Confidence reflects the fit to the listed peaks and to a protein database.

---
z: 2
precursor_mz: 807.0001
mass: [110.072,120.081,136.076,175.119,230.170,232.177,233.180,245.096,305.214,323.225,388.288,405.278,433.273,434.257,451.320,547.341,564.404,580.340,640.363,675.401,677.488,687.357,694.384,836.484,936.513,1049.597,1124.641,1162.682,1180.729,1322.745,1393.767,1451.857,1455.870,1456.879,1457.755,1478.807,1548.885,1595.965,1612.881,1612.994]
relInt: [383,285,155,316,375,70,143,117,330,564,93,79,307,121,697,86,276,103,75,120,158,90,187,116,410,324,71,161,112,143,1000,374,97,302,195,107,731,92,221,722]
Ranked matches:
1. [TMTpro]-QFNLEIIK[TMTpro] (very strong, 99%)
PTMs: a TMTpro tag on the N-terminus and a TMTpro tag on K8
Precursor mass error: +0.7 ppm
Intensity explained: 40%
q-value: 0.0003
Precursor neutral mass: 1611.986 Da
Stretches of unproven order: L4-E5
Interpreted peaks: {"120.081": "imm(F)", "305.214": "intact tag", "405.278": "a1", "433.273": "b1", "451.320": "y1", "564.404": "y2", "580.340": "b2", "677.488": "y3", "694.384": "b3", "936.513": "b5", "1049.597": "b6", "1162.682": "b7", "1180.729": "y7", "1612.994": "p"}

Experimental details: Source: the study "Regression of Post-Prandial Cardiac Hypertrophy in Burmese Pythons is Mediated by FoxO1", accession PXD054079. Sample source (organism): Python bivittatus. The sample: material: heart ventricle tissue; mixed: pooled feeding timepoints (TMT multiplex). Digested with trypsin. Note that the instrument was Q Exactive HF-X. These are deconvoluted peaks, so an ion of higher charge, the precursor included, can appear at its 1+ m/z.